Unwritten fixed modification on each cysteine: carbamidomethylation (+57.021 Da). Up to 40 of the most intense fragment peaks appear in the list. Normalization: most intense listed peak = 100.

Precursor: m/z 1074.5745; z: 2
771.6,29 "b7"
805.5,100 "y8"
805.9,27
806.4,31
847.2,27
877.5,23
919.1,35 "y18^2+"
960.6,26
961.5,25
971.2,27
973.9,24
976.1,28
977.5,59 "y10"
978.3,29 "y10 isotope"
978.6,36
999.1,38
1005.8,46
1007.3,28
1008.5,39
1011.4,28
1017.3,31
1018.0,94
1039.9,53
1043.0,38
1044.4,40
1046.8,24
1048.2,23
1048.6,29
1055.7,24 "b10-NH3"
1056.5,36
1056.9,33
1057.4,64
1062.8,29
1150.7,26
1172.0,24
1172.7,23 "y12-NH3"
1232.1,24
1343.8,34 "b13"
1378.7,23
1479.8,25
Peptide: VVLTKETSTIVGDGSTQDAVK
Confidence in the match: tentative, 60%
Observed mass: 2147.134 Da

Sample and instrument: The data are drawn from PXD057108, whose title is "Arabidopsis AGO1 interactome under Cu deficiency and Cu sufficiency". Sample origin: Arabidopsis thaliana. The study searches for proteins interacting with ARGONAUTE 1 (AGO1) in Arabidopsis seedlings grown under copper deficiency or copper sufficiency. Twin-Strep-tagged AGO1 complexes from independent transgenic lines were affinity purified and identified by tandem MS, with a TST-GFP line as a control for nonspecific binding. Sample conditions: strain: Col-0; material: seedlings; time: 12 days growth; extract: Strep-Tactin affinity purification of TST-AGO1 complexes. Enzyme used for proteolysis: trypsin. Spectra were recorded on Orbitrap Fusion using CID fragmentation. The fragment scans are low resolution (about ±0.5 m/z).